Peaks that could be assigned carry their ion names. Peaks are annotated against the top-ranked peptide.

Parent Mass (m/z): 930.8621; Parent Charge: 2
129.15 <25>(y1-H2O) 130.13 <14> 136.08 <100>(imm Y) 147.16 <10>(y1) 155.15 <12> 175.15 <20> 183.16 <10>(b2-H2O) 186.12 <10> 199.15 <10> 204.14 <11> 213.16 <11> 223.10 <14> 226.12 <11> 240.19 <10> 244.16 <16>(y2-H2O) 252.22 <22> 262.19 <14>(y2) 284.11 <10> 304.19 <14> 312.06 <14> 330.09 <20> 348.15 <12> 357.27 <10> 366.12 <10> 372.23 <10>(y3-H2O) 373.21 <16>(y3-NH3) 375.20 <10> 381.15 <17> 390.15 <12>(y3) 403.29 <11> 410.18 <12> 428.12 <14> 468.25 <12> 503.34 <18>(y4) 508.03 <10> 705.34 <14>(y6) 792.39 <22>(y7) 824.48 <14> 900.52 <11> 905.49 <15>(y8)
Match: SLS[Phospho]ES[Phospho]YELSSDLQDK
Estimated probability: 30%
Also possible: S[Phospho]LSES[Phospho]YELSSDLQDK, probability 30%; S[Phospho]LS[Phospho]ESYELSSDLQDK, probability 25%; SLSES[Phospho]Y[Phospho]ELSSDLQDK, probability 5%
These differ only in where the modification sits.

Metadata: organism=Mus musculus. The measurements were made on Orbitrap Fusion Lumos. Fragments were measured at unit resolution, so match them within 0.5 m/z.